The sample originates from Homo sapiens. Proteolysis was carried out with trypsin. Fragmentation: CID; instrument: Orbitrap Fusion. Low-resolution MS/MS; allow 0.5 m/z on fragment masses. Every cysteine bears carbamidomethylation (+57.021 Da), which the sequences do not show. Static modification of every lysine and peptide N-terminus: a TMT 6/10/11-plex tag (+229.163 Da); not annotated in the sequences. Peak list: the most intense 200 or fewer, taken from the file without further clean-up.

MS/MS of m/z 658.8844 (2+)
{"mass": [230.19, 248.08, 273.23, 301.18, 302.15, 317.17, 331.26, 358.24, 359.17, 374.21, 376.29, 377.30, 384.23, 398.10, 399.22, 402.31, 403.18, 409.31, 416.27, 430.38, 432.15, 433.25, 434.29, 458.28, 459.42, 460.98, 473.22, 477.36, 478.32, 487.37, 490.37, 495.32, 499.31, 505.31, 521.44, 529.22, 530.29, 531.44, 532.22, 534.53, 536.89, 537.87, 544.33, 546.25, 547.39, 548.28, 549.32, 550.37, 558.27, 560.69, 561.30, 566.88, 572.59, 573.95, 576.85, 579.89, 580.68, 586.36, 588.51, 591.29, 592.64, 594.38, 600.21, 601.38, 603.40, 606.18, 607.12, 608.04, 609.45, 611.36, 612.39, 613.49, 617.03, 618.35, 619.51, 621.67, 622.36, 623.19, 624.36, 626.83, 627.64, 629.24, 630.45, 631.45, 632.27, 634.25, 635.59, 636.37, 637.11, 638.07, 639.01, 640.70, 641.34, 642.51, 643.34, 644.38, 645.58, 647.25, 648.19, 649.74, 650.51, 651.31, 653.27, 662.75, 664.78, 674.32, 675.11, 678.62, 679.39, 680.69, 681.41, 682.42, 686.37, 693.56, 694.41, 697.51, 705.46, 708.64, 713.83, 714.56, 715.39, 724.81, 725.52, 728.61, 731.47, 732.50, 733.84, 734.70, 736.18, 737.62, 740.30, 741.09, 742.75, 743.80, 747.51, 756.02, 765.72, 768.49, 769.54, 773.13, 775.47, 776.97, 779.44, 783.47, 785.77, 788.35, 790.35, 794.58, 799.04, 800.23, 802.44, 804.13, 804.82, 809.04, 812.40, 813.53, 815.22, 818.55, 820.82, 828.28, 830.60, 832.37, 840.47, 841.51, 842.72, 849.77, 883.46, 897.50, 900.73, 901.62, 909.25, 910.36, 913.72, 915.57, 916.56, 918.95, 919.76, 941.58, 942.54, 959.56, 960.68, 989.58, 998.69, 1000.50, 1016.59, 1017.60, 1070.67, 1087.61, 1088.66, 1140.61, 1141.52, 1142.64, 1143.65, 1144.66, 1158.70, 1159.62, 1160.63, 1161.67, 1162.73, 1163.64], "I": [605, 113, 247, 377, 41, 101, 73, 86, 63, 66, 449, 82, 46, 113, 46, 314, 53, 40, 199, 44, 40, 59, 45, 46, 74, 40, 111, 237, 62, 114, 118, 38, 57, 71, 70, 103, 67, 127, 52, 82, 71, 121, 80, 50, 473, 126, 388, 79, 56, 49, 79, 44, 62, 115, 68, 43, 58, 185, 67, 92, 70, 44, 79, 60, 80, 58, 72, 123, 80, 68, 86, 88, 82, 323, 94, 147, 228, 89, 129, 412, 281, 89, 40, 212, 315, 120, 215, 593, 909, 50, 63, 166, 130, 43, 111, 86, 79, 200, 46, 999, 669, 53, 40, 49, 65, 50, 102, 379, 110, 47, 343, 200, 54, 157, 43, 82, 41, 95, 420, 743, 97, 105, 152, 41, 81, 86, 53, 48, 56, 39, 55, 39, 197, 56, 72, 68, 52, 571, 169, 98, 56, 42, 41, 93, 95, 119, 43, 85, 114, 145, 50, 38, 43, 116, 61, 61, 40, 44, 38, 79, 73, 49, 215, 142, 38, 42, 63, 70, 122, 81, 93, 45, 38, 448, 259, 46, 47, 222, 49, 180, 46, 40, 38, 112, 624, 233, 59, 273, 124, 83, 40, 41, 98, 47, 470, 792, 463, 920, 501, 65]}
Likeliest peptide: ATFSGFTK (prob. 99%)
Elemental formula: C56[13C]8H99N11[15N]2O16
Theoretical neutral mass: 1315.7542 Da
Precursor mass error: +0.0 ppm
Bonds covered: 7 of 7
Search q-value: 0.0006
Source protein: Protein C-ets-1 (ETS1, P14921)
Location: 51-58
Measured neutral mass: 1315.754 Da
Identified fragments: a1+ = 273.23; b1+ = 301.18; y1-H2O+ = 358.24; y1+ = 376.29; y1+ iso1 = 377.30; b2-H2O+ = 384.23; b2+ = 402.31; b2+ iso1 = 403.18; y2+ = 477.36; y2+ iso1 = 478.32; a3+ = 521.44; b3+ = 549.32; b3+ iso1 = 550.37; b4-H2O+ = 618.35; b4-H2O+ iso1 = 619.51; y3+ = 624.36; b4+ = 636.37; parent-H2O++ = 649.74; y4+ = 681.41; y4+ iso1 = 682.42; y5+ = 768.49; y5+ iso1 = 769.54; b6+ = 840.47; b6+ iso1 = 841.51; y6-H2O+ = 897.50; y6+ = 915.57; y6+ iso1 = 916.56; b7+ = 941.58; b7+ iso1 = 942.54; y7+ = 1016.59; y7+ iso1 = 1017.60